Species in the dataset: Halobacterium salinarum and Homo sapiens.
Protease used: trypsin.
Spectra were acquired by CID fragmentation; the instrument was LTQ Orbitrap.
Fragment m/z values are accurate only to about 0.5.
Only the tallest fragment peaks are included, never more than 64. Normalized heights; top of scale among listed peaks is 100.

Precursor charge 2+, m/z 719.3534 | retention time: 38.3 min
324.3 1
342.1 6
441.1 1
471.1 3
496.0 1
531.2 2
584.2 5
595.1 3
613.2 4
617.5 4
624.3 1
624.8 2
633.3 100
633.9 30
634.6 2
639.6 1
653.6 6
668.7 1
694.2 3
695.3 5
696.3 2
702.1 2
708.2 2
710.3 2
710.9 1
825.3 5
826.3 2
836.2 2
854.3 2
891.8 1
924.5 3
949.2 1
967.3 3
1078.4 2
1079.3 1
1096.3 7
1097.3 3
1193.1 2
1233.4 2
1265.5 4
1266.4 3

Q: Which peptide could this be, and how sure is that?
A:
1) TAPDEVIQLEHW - 0.99

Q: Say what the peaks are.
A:
* 342.1 = y2
* 471.1 = y3
* 584.2 = y4
* 595.1 = b6-H2O
* 613.2 = b6
* 633.3 = y10^2
* 694.2 = y5-H2O
* 695.3 = y5-NH3
* 696.3 = y5-NH3 iso1
* 825.3 = y6
* 854.3 = b8
* 924.5 = y7
* 967.3 = b9
* 1265.5 = y10
* 1266.4 = y10 iso1

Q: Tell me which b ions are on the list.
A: b6, b8 and b9.

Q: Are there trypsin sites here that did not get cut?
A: None were missed.

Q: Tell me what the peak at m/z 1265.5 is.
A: The ion observed at m/z 1265.5 is y10. It represents the last 10 residues (PDEVIQLEHW), charge 1+.

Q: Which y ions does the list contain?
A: y2, y3, y4, y6, y7 and y10.